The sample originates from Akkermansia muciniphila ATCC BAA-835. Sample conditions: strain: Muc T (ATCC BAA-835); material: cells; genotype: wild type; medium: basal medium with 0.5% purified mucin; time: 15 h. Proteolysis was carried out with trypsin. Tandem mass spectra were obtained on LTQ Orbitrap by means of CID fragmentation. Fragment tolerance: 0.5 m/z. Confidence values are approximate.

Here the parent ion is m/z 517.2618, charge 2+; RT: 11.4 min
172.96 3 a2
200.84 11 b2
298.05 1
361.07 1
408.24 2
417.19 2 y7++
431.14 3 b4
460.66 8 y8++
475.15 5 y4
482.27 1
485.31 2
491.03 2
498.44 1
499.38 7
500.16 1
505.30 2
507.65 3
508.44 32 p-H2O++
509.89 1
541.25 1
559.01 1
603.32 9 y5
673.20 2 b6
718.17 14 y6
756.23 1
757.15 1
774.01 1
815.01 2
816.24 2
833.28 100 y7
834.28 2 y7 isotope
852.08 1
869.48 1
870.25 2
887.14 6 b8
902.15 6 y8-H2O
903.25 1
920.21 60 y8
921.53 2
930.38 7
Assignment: ISDDQNTLK [99%]
Mods: none
Molecular formula: C42H72N12O18
Precursor error: +0.3 ppm
Backbone bonds with an ion: 7 of 8
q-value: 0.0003
Protein: Catalase (Amuc_2070, B2UPA8)
Protein's organism: Akkermansia muciniphila
Measured neutral mass: 1032.509 Da